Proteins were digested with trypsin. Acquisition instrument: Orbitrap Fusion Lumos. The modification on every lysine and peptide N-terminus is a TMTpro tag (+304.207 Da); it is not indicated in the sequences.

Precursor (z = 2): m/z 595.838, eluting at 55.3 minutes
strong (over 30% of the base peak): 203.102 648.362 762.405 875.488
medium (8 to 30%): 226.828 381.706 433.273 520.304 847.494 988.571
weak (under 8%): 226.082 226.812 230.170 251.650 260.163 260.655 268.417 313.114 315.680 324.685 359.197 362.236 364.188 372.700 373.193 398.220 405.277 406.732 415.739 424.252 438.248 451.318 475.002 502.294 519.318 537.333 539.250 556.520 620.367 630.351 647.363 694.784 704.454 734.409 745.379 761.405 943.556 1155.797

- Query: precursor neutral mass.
  Applying (m/z − 1.00728) × 2 yields 1189.661 Da.

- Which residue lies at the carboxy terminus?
  S = serine.

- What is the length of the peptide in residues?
  9 residues in total.

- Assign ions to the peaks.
  m/z 203.102: y2
m/z 362.236: b1
m/z 433.273: b2
m/z 520.304: b3
m/z 648.362: b4
m/z 762.405: b5
m/z 875.488: b6
m/z 988.571: b7
m/z 502.294: b3-H2O
m/z 630.351: b4-H2O
m/z 745.379: b5-NH3
m/z 405.277: a2
m/z 620.367: a4
m/z 734.409: a5
m/z 847.494: a6

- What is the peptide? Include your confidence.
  {"GASQNIIPS": "very strong"}

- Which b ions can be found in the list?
  b1, b2, b3, b4, b5, b6 and b7.